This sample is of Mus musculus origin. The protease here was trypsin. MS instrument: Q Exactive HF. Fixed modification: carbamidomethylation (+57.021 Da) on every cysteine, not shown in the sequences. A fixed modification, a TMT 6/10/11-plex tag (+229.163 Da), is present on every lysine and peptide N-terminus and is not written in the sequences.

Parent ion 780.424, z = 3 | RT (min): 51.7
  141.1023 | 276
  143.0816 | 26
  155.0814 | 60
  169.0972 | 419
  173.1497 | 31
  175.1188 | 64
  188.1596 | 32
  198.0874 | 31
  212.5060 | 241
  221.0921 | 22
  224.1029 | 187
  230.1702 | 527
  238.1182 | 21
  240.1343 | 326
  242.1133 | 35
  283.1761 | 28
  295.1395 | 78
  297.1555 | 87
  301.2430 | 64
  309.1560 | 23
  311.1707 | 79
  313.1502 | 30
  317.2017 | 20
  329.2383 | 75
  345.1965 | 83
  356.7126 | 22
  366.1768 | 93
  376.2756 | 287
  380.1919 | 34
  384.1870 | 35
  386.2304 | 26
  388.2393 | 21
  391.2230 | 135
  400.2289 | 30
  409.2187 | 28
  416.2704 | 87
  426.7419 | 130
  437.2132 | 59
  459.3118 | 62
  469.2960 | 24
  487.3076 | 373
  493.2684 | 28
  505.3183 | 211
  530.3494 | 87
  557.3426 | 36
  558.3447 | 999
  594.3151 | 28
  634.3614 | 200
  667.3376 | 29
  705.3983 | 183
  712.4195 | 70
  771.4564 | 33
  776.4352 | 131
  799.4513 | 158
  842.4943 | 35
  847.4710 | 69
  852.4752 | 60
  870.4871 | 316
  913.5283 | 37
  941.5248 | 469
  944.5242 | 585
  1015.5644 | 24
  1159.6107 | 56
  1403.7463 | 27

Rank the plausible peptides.
VSAAPGSAAPAAGSAPAAAEEK [99%]

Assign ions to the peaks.
* 141.1023 = internal AP-CO
* 143.0816 = internal AA
* 155.0814 = internal PG
* 169.0972 = internal AP
* 224.1029 = internal PGS-H2O
* 230.1702 = tag ion
* 240.1343 = internal AAP
* 242.1133 = internal PGS
* 297.1555 = internal AAPG
* 301.2430 = a1
* 311.1707 = internal AAPA
* 313.1502 = internal APGS
* 329.2383 = b1
* 376.2756 = y1
* 384.1870 = internal PGSAA
* 416.2704 = b2
* 459.3118 = a3
* 469.2960 = b3-H2O
* 487.3076 = b3
* 505.3183 = y2
* 530.3494 = a4
* 558.3447 = b4
* 634.3614 = y3
* 705.3983 = y4
* 712.4195 = b6
* 771.4564 = a7
* 776.4352 = y5
* 799.4513 = b7
* 842.4943 = a8
* 847.4710 = y6
* 852.4752 = b8-H2O
* 870.4871 = b8
* 913.5283 = a9
* 941.5248 = b9
* 944.5242 = y7
* 1015.5644 = y8
* 1159.6107 = y10

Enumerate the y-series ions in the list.
y1, y2, y3, y4, y5, y6, y7, y8 and y10.

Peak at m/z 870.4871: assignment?
The m/z 870.4871 peak is b8, meaning the first 8 residues (VSAAPGSA), charge 1+.